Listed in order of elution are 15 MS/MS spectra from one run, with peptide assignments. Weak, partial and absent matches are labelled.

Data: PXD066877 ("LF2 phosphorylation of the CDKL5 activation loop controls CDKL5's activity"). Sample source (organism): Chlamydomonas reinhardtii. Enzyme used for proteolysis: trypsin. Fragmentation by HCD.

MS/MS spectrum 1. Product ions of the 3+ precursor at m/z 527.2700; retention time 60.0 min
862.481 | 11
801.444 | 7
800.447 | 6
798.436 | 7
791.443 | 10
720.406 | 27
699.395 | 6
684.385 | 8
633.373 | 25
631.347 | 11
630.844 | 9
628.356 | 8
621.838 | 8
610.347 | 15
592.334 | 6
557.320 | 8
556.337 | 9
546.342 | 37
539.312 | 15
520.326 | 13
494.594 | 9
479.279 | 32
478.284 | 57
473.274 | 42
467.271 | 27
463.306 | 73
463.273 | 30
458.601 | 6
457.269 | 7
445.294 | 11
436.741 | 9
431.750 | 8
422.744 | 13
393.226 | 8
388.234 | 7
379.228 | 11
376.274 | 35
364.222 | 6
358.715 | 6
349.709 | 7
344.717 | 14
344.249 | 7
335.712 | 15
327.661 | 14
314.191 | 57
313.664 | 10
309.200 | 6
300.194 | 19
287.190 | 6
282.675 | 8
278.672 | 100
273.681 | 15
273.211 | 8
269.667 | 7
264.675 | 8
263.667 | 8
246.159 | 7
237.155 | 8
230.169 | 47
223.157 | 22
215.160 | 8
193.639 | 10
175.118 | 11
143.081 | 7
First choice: (+229.16)-RST(+79.97)AASSM(+15.99)SK(+229.16) (90%); (+229.16)-RS(+79.97)TAASSM(+15.99)SK(+229.16) (5%)
Elemental formula: C55[13C]8H113N16[15N]2O24PS | Theoretical neutral mass: 1578.7843 Da | Source protein: Trichohyalin-plectin-homology domain-containing protein (CHLRE_02g073500v5, A0A2K3DZY8)
Fragment matches, assuming the first: b1(2+) 193.639; whole tag 230.169; b2(2+) 237.155; b3-H3PO4(2+) 278.672; b4-H3PO4(2+) 314.191; b3(2+) 327.661; b5-H3PO4(2+) 349.709; y1 376.274; b6-H3PO4(2+) 393.226; b7-H3PO4(2+) 436.741; y2-H2O 445.294; y2 463.306; y3-CH4SO 546.342; b3-H3PO4 556.337; y3-H2O 592.334; y3 610.347; y4-CH4SO 633.373; y5-CH4SO 720.406; y6-CH4SO 791.443; y7-CH4SO 862.481

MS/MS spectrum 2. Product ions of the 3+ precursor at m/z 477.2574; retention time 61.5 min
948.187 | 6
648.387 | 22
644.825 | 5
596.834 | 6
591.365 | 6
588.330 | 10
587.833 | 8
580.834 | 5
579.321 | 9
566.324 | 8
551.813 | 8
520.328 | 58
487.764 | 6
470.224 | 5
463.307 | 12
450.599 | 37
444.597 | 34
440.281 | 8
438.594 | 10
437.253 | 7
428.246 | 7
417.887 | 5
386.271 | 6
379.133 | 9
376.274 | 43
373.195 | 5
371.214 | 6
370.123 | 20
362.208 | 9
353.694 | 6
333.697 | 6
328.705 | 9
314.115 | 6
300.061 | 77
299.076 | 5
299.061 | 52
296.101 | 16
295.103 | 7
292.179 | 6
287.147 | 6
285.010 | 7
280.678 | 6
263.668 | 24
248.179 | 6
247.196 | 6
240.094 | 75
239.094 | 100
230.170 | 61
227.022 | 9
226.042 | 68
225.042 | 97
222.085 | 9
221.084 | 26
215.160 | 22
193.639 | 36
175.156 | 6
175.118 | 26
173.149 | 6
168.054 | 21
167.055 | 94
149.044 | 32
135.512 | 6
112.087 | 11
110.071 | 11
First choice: (+229.16)-RAS(+79.97)GTGAGSK(+229.16) (99%)
Elemental formula: C50[13C]8H103N16[15N]2O21P | Theoretical neutral mass: 1428.7492 Da | Source protein: Uncharacterized protein (CHLRE_07g319800v5, A0A2K3DIZ3)
Fragment matches: Imm-R-NH3 112.087; b1(2+) 193.639; whole tag 230.170; b3-H3PO4(2+) 263.668; b4-H3PO4(2+) 292.179; b6-H3PO4(2+) 371.214; y1 376.274; b1 386.271; b2-NH3 440.281; prec-H3PO4(3+) 444.597; y2 463.307; y3 520.328; y4 591.365; y5 648.387

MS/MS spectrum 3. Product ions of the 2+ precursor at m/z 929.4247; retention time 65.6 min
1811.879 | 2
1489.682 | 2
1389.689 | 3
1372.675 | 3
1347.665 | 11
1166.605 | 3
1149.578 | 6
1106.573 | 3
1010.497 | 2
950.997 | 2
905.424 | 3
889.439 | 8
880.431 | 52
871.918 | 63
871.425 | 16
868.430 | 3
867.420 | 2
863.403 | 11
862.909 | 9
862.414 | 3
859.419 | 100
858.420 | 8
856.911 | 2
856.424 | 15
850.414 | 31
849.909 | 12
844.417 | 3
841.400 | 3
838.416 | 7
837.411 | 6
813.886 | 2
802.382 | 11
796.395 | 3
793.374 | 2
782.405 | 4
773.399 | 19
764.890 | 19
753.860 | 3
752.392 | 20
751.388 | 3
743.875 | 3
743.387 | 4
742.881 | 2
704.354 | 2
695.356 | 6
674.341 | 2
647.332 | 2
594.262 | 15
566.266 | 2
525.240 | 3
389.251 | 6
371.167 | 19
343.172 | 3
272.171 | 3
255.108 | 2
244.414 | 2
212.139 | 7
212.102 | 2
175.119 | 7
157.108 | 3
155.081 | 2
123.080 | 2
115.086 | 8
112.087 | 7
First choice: (+42.01)-GDRPGS(+79.97)PGRPGTSQGGPR (90%)
Elemental formula: C71H117N28O29P | Theoretical neutral mass: 1856.8279 Da | Source protein: Calpain catalytic domain-containing protein (CHLRE_10g448850v5, A0A2K3DB06)
Fragment matches: Imm-R-NH3 112.087; y1-H2O 157.108; y1 175.119; int(GGP) 212.102; y2 272.171; a3 343.172; b3 371.167; b5 525.240; b6-H3PO4 594.262; y15-H3PO4(2+) 695.356; y16-H3PO4(2+) 773.399; b17-H3PO4(2+) 793.374; y9-H2O 838.416; y9 856.424; prec-H3PO4(2+) 880.431; y12-NH3 1149.578; y12 1166.605; y15-H3PO4 1389.689

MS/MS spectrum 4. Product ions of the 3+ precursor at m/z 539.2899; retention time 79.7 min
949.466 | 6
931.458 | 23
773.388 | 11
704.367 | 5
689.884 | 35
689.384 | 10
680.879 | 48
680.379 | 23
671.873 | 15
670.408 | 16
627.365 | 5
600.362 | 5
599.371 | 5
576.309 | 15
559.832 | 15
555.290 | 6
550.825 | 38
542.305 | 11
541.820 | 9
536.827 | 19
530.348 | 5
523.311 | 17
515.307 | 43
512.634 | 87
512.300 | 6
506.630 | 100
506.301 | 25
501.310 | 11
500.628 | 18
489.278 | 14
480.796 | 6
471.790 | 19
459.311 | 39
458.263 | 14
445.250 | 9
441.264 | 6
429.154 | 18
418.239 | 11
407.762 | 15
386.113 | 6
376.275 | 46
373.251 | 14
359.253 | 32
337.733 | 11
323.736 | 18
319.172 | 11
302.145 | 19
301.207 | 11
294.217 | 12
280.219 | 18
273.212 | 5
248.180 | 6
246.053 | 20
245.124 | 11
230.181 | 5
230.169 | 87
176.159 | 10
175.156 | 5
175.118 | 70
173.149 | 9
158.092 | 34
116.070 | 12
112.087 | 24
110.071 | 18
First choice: (+229.16)-K(+229.16)SAS(+79.97)QSAVGSR (99%)
Elemental formula: C58[13C]8H117N18[15N]2O24P | Theoretical neutral mass: 1614.8496 Da | Source protein: PF6 protein (CHLRE_10g434400v5, Q9ATK5)
Fragment matches: Imm-R-NH3 112.087; y1-NH3 158.092; y1 175.118; whole tag 230.169; y2-NH3 245.124; b1(2+) 294.217; y3-NH3 302.145; y3 319.172; b2(2+) 337.733; b3(2+) 373.251; b4-H3PO4(2+) 407.762; y4 418.239; b5-H3PO4(2+) 471.790; y5 489.278; prec-H3PO4(3+) 506.630; b6-H3PO4(2+) 515.307; b7-H3PO4(2+) 550.825; b6-H2O(2+) 555.290; y6 576.309; b8-H3PO4(2+) 600.362; y7 704.367; y8-H3PO4 773.388; y10-H3PO4 931.458

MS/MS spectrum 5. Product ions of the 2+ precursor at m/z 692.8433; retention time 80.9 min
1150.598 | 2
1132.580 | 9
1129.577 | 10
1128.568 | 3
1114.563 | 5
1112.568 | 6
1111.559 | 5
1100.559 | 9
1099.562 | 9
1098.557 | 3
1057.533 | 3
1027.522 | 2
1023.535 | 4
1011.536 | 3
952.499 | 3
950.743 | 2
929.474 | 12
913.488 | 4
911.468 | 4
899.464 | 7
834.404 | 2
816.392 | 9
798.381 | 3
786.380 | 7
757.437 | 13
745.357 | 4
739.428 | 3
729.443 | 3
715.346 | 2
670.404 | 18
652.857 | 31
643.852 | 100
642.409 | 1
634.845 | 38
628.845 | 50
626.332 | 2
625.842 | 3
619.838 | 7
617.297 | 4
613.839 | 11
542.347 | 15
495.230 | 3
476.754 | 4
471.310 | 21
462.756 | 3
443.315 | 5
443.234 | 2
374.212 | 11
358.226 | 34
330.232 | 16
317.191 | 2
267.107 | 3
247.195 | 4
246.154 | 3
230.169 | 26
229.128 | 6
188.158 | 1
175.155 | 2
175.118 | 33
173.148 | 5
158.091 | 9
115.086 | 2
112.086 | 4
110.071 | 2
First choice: (+229.16)-QLAQSSS(+79.97)GAAR (85%); (+229.16)-QLAQSS(+79.97)SGAAR (10%)
Elemental formula: C50[13C]4H95N17[15N]O22P | Theoretical neutral mass: 1383.6710 Da | Source protein: Uncharacterized protein (CHLRE_04g212550v5, A0A2K3DTY8)
Fragment matches, assuming the first: Imm-R-NH3 112.086; y1-NH3 158.091; y1 175.118; y2-NH3 229.128; whole tag 230.169; y2 246.154; y3 317.191; a1 330.232; b1 358.226; y4 374.212; y5-H3PO4 443.234; a2 443.315; b2 471.310; b3 542.347; y7-H3PO4 617.297; a4 642.409; prec-H3PO4(2+) 643.852; b4 670.404; a5 729.443; b5-H2O 739.428; y8-H3PO4 745.357; b5 757.437; y9-H3PO4 816.392; b7-H3PO4 913.488; y10-H3PO4 929.474

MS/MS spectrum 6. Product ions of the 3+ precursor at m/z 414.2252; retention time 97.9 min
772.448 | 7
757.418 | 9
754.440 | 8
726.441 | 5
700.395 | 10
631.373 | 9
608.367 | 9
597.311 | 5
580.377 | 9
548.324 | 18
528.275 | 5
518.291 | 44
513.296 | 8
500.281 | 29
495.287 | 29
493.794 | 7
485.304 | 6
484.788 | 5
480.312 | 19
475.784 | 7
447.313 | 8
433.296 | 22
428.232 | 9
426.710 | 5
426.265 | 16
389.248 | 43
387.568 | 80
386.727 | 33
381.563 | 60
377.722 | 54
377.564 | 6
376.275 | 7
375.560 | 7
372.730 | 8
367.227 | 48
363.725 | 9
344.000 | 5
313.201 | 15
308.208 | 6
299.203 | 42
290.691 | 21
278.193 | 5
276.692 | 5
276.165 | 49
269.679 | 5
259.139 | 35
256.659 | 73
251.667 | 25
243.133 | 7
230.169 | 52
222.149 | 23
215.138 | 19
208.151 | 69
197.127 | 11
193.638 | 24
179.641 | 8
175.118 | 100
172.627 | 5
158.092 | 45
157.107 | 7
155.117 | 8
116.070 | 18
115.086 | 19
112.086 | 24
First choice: (+229.16)-RGS(+79.97)LEITR (99%)
Elemental formula: C46[13C]4H91N15[15N]O18P | Theoretical neutral mass: 1239.6539 Da | Source protein: Uncharacterized protein (CHLRE_08g366850v5, A0A2K3DGX0)
Fragment matches: Imm-R-NH3 112.086; y1-H2O 157.107; y1-NH3 158.092; y1 175.118; b1(2+) 193.638; int(IT-H2O) 197.127; int(IT) 215.138; b2(2+) 222.149; whole tag 230.169; int(LE) 243.133; b3-H3PO4(2+) 256.659; y2-NH3 259.139; y2 276.165; b4-H3PO4(2+) 313.201; b5-H3PO4(2+) 377.722; prec-H3PO4(3+) 381.563; y3 389.248; b2-NH3 426.265; b5(2+) 426.710; b7-H3PO4(2+) 484.788; y4-H2O 500.281; y4 518.291; y5 631.373; y6-H3PO4 700.395; b5-H3PO4 754.440; y7-H3PO4 757.418

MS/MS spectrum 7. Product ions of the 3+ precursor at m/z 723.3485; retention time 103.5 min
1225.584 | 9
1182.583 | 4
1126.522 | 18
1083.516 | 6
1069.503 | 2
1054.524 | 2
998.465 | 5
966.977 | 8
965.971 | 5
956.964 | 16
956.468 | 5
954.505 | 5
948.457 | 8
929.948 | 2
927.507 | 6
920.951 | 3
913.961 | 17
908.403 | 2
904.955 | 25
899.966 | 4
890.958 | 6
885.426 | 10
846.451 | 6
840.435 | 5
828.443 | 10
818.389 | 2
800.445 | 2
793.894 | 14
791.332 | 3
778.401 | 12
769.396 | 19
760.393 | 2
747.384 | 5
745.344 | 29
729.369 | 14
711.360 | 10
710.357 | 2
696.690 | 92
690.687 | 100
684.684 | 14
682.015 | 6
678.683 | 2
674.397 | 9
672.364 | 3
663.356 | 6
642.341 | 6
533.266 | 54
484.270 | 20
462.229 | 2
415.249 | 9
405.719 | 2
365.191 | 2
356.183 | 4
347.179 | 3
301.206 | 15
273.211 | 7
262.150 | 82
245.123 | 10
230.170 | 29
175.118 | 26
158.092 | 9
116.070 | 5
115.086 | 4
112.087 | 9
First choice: (+229.16)-ANS(+79.97)GTSVVGANRPDAAESR (95%)
Elemental formula: C81[13C]4H144N28[15N]O35P | Theoretical neutral mass: 2167.0222 Da | Source protein: Uncharacterized protein (CHLRE_13g603050v5, A0A2K3D186)
Fragment matches: Imm-R-NH3 112.087; y1-NH3 158.092; y1 175.118; whole tag 230.170; y2-NH3 245.123; y2 262.150; a1 273.211; b1 301.206; b2 415.249; y4 462.229; b3-H3PO4 484.270; y5 533.266; b5-H3PO4 642.341; b12-H3PO4(2+) 663.356; prec-H3PO4(3+) 690.687; b6-H3PO4 729.369; y7 745.344; b14-H3PO4(2+) 769.396; y16(2+) 793.894; b14(2+) 818.389; b7-H3PO4 828.443; b16-H3PO4(2+) 840.435; y18-H3PO4(2+) 885.426; b17-H3PO4(2+) 904.955; b7-H2O 908.403; b8-H3PO4 927.507; y9-NH3 998.465; y10-NH3 1069.503; y11-NH3 1126.522; y12-NH3 1225.584

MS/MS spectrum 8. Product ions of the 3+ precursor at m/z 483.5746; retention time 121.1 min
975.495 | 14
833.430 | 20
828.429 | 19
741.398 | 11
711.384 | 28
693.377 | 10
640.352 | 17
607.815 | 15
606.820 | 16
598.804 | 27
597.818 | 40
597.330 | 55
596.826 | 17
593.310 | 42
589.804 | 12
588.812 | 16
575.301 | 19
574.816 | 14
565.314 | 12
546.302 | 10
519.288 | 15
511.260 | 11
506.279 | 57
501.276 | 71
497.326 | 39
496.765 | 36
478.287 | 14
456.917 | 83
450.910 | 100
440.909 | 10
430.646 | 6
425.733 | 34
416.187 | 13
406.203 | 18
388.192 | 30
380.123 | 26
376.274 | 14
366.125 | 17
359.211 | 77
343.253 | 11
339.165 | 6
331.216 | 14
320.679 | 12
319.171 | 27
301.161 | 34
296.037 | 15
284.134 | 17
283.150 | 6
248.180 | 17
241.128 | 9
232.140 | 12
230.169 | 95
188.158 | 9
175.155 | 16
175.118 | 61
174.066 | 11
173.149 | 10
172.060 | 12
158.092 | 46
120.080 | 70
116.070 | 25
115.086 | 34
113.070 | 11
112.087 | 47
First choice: (+229.16)-EFSTRLS(+79.97)SGR (60%); (+229.16)-EFSTRLSS(+79.97)GR (35%)
Source protein: Uncharacterized protein (CHLRE_02g145850v5, A8J0X0)
Fragment matches, assuming the first: Imm-R-NH3 112.087; Imm-F 120.080; y1-NH3 158.092; y1 175.118; whole tag 230.169; y2 232.140; y3-H2O 301.161; y3 319.171; a1 331.216; b1 359.211; y4-H3PO4 388.192; b5(2+) 425.733; prec-H3PO4(3+) 450.910; a2 478.287; y9-H3PO4(2+) 496.765; y5-H3PO4 501.276; b2 506.279; a3 565.314; b3-H2O 575.301; b9-H3PO4(2+) 588.812; b3 593.310; b5-NH3 833.430

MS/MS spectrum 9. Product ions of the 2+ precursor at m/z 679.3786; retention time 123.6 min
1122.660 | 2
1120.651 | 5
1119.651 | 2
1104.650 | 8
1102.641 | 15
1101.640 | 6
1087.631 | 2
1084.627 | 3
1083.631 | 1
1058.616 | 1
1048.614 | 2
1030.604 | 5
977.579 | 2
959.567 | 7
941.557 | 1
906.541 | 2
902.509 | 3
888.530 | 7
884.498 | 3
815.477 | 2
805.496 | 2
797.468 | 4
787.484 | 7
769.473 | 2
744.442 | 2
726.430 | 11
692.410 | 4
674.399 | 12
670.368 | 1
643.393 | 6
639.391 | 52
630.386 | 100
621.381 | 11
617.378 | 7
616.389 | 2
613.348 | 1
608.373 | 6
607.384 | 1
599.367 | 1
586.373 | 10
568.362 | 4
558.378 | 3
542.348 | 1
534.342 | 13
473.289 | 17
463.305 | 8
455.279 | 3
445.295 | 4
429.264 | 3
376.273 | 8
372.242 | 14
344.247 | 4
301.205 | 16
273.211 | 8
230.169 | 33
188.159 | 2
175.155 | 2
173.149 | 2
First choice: (+229.16)-AATLGT(+79.97)ASK(+229.16) (90%); (+229.16)-AATLGTAS(+79.97)K(+229.16) (10%)
Elemental formula: C50[13C]8H103N12[15N]2O20P | Theoretical neutral mass: 1356.7420 Da | Source protein: Trichohyalin-plectin-homology domain-containing protein (CHLRE_02g073500v5, A0A2K3DZY8)
Fragment matches, assuming the first: whole tag 230.169; a1 273.211; b1 301.205; a2 344.247; b2 372.242; y1 376.273; a3 445.295; b3-H2O 455.279; y2 463.305; b3 473.289; y3 534.342; a4 558.378; b4-H2O 568.362; b4 586.373; y4-H3PO4 617.378; prec-H3PO4(2+) 630.386; b5 643.393; prec-H2O(2+) 670.368; y5-H3PO4 674.399; b6-H3PO4 726.430; y6-H3PO4 787.484; b7-H3PO4 797.468; b8-H3PO4 884.498; y7-H3PO4 888.530; y8-H3PO4 959.567

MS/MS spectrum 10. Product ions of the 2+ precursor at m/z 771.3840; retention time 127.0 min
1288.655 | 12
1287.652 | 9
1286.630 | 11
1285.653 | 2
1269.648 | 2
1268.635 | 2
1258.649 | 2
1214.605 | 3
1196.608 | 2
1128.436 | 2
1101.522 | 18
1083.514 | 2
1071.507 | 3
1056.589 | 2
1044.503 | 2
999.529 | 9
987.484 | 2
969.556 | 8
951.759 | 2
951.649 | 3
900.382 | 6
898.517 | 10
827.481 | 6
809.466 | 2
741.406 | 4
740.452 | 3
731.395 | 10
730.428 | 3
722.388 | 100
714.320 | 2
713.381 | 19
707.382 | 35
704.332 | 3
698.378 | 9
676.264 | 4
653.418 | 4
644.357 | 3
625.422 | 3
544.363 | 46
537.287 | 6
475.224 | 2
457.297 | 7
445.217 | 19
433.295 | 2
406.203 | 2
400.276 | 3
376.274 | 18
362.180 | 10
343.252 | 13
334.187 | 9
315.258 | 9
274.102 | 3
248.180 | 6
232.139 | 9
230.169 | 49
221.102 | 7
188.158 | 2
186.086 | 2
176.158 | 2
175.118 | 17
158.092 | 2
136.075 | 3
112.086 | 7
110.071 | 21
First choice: (+229.16)-LGGPVSSAASSS(+79.97)GR (40%); (+229.16)-LGGPVSSAAS(+79.97)SSGR (35%); (+229.16)-LGGPVSSAASS(+79.97)SGR (25%)
Source protein: Uncharacterized protein (CHLRE_12g529700v5, A0A2K3D4Q8)
Fragment matches, assuming the first: Imm-R-NH3 112.086; y1-NH3 158.092; y1 175.118; whole tag 230.169; y2 232.139; a1 315.258; b1 343.252; b2 400.276; b3 457.297; y5-H3PO4 475.224; a5 625.422; b5 653.418; y8-H3PO4 704.332; prec-H3PO4(2+) 722.388; b6 740.452; b7-H2O 809.466; b7 827.481; b8 898.517; b9 969.556; y11-H3PO4 987.484; y12-H3PO4 1044.503; b10 1056.589; y13-H3PO4 1101.522; b13-H3PO4 1269.648

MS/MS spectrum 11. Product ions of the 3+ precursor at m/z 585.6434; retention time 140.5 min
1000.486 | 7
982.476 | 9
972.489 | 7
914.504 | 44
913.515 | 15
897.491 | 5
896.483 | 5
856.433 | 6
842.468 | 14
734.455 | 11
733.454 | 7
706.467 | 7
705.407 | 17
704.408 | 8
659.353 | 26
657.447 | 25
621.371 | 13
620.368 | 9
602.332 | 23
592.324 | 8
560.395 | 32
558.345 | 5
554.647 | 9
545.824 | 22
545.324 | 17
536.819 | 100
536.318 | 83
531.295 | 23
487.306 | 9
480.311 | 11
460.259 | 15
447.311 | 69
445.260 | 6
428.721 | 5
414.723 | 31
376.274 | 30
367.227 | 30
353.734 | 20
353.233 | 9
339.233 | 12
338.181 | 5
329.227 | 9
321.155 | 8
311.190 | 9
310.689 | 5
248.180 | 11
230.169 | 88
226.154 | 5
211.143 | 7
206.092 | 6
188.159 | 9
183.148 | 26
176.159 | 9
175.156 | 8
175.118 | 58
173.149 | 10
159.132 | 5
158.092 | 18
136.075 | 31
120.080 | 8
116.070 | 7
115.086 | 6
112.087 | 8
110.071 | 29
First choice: (+229.16)-TEAAGAS(+79.97)GGSPLAK(+229.16) (80%); (+229.16)-TEAAGASGGS(+79.97)PLAK(+229.16) (15%)
Source protein: Uncharacterized protein (CHLRE_10g458600v5, A0A2K3DBQ1)
Fragment matches, assuming the first: whole tag 230.169; y4(2+) 329.227; y1 376.274; y2 447.311; b2 460.259; b3 531.295; y3 560.395; b4 602.332; y4 657.447; b5 659.353; b8-H3PO4 856.433; b10-H3PO4 1000.486

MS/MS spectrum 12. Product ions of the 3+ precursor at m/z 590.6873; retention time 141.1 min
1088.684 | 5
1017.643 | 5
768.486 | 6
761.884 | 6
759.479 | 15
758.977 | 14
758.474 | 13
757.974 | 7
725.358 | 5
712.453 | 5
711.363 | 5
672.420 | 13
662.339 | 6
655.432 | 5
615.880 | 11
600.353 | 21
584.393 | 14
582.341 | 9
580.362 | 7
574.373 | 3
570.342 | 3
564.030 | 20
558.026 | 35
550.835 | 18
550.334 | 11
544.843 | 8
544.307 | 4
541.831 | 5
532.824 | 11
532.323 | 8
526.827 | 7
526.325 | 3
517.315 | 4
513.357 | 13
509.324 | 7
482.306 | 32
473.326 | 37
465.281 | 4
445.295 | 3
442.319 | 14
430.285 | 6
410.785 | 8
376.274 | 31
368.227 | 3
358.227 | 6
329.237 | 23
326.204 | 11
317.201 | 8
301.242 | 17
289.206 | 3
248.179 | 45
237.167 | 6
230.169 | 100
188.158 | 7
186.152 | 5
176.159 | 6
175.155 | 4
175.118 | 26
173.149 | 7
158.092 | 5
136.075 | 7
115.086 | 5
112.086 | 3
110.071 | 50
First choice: (+229.16)-VLAAAGAS(+79.97)SK(+229.16)K(+229.16) (95%)
Elemental formula: C67[13C]12H140N16[15N]3O23P | Theoretical neutral mass: 1769.0421 Da | Source protein: Uncharacterized protein (CHLRE_16g679700v5, A0A2K3CV68)
Fragment matches: whole tag 230.169; a1 301.242; b1 329.237; y1 376.274; y3(2+) 410.785; b2 442.319; y4-H3PO4(2+) 445.295; y6-H3PO4(2+) 509.324; b3 513.357; y7-H3PO4(2+) 544.843; prec-H3PO4(3+) 558.026; y8-H3PO4(2+) 580.362; b4 584.393; y9-H3PO4(2+) 615.880; b5 655.432; y10-H3PO4(2+) 672.420; b6 712.453; y6-H3PO4 1017.643; y7-H3PO4 1088.684

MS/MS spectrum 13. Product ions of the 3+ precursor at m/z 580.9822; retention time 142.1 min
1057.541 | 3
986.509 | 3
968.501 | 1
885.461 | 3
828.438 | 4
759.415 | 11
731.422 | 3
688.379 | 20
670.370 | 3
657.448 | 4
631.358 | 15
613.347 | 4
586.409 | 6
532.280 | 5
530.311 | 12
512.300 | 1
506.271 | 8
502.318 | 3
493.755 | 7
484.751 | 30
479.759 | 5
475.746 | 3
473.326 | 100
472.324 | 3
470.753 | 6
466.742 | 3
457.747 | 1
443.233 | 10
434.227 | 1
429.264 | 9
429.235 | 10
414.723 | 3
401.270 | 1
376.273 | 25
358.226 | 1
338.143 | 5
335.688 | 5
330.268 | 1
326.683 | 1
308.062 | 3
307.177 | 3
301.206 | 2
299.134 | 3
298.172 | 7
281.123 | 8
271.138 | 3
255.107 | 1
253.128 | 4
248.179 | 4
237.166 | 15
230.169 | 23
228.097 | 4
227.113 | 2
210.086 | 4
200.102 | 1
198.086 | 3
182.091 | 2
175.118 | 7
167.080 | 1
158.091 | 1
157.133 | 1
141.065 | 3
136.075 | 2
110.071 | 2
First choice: (+229.16)-AGATTGAS(+79.97)GTALPK(+229.16) (98%)
Elemental formula: C66[13C]8H128N17[15N]2O26P | Theoretical neutral mass: 1739.9225 Da | Source protein: Uncharacterized protein (CHLRE_06g278194v5, A8J907)
Fragment matches: whole tag 230.169; y2(2+) 237.166; b1 301.206; b2 358.226; y1 376.273; a3 401.270; b3 429.264; y2 473.326; a4 502.318; b4-H2O 512.300; b4 530.311; y3 586.409; b5-H2O 613.347; b5 631.358; y4 657.448; b6-H2O 670.370; b6 688.379; a7 731.422; b7 759.415; b8-H3PO4 828.438; b9-H3PO4 885.461; b10-H3PO4 986.509; b11-H3PO4 1057.541

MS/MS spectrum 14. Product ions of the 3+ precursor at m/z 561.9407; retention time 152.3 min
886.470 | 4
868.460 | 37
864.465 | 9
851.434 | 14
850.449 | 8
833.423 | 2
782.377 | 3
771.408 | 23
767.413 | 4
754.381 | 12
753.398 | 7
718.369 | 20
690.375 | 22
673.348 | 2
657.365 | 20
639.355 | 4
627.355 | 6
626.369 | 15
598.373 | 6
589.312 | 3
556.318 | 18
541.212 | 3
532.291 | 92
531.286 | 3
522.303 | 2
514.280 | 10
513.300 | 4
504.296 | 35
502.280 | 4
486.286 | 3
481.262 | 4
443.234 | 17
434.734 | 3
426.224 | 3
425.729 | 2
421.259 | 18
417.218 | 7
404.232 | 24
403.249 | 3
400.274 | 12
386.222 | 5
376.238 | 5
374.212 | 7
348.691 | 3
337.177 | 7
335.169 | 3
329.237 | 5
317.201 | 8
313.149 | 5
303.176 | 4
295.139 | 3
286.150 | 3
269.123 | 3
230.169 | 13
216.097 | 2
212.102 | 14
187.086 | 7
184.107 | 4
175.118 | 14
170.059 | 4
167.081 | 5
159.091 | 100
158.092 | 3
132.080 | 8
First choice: (+229.16)-SSQWPNTLS(+79.97)AQR (99%)
Elemental formula: C66[13C]4H112N20[15N]O25P | Theoretical neutral mass: 1682.7980 Da | Source protein: Trichohyalin-plectin-homology domain-containing protein (CHLRE_02g078550v5, A0A2K3E0E3)
Fragment matches: y1-NH3 158.092; Imm-W 159.091; y1 175.118; int(PN-CO) 184.107; int(PN) 212.102; int(SQ) 216.097; whole tag 230.169; y2-NH3 286.150; int(PNT-H2O) 295.139; y2 303.176; int(PNT) 313.149; b1 317.201; y3 374.212; a2 376.238; b2-H2O 386.222; b2 404.232; y8-H3PO4(2+) 434.734; y4-H3PO4 443.234; a3 504.296; b3-H2O 514.280; b3 532.291; y4 541.212; y5-H3PO4 556.318; y6-H3PO4 657.365; a4 690.375; b4 718.369; y7-H3PO4 771.408; y8-H3PO4 868.460

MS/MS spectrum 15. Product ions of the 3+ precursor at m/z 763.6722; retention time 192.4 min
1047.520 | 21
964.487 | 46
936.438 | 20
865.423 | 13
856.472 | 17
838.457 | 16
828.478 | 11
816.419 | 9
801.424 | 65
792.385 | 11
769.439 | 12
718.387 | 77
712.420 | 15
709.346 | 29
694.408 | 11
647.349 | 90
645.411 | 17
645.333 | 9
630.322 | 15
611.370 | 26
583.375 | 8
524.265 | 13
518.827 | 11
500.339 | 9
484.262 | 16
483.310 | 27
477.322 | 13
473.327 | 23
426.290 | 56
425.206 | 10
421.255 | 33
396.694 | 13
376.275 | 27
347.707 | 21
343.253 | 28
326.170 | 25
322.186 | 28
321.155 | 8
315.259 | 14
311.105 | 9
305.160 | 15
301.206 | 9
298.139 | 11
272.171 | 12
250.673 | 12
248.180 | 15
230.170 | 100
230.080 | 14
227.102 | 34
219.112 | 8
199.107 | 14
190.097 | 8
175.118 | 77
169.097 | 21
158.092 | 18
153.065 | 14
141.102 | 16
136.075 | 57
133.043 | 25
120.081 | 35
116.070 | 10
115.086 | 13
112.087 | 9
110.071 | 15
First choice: (+229.16)-LT(+79.97)GQTGSC(+57.02)M(+15.99)YM(+15.99)APEVFR (99%)
Elemental formula: C91[13C]4H151N23[15N]O33PS3 | Theoretical neutral mass: 2287.9880 Da | Source protein: Protein kinase domain-containing protein (CHLRE_04g230438v5, A0A2K3DUY8)
Fragment matches: Imm-R-NH3 112.087; Imm-F 120.081; Imm-C(cam) 133.043; Imm-Y 136.075; int(AP-CO) 141.102; y1-NH3 158.092; int(AP) 169.097; y1 175.118; int(PE-CO) 199.107; int(PE) 227.102; whole tag 230.170; int(APE) 298.139; y2-NH3 305.160; int(M(+15.99)Y) 311.105; a1 315.259; y2 322.186; int(PEV) 326.170; b1 343.253; y3 421.255; b2-H3PO4 426.290; b3-H3PO4 483.310; b2 524.265; b4-H3PO4 611.370; y5-NH3 630.322; y5 647.349; b4 709.346; b5-H3PO4 712.420; y6 718.387; b6-H3PO4 769.439; b5-H2O 792.385; y7-CH4SO 801.424; b7-H3PO4 856.472; y7 865.423; b7-H2O 936.438; y8-CH4SO 964.487